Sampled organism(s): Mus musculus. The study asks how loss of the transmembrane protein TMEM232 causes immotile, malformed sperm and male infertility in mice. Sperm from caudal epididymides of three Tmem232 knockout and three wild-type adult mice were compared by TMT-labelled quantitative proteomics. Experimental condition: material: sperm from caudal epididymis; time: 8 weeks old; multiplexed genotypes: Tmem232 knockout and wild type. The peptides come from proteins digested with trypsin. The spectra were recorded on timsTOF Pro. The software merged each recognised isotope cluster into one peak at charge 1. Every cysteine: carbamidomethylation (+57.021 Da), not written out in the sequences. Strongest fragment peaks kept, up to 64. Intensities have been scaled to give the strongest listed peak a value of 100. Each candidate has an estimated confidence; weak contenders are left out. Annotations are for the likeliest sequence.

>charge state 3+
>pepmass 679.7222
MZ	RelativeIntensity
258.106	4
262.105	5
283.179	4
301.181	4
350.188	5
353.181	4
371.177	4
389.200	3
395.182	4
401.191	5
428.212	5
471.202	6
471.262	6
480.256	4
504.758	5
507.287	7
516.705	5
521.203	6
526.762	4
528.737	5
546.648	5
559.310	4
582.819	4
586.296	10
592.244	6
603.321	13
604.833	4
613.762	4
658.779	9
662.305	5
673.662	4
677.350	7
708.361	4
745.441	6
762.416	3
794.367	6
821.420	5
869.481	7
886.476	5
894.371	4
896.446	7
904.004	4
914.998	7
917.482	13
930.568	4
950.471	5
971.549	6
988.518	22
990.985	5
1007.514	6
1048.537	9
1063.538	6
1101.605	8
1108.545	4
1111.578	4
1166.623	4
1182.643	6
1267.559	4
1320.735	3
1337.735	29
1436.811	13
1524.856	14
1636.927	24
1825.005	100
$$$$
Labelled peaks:
- 745.44: y6
- 1337.74: y12
- 1436.81: y13 +V
- 762.42: y14 2+ +S
- 1636.93: y15 +L
- 869.48: y16 2+ +T
- 1825.01: y17 +S
- 971.55: b10
- 582.82: y10-NH3 2+
- 1320.74: y12-NH3
- 904.00: y17-H2O 2+
- 389.20: int STLS
Ranked matches:
#1 VISTLSVGVDHLALDEIKK, 90%
Mods: none | Formula: C91H157N23O29 | Calculated mass: 2036.1518 Da | Share of listed intensity explained: 39% | Bond coverage: 8 of 18 | Neutral mass: 2036.145 Da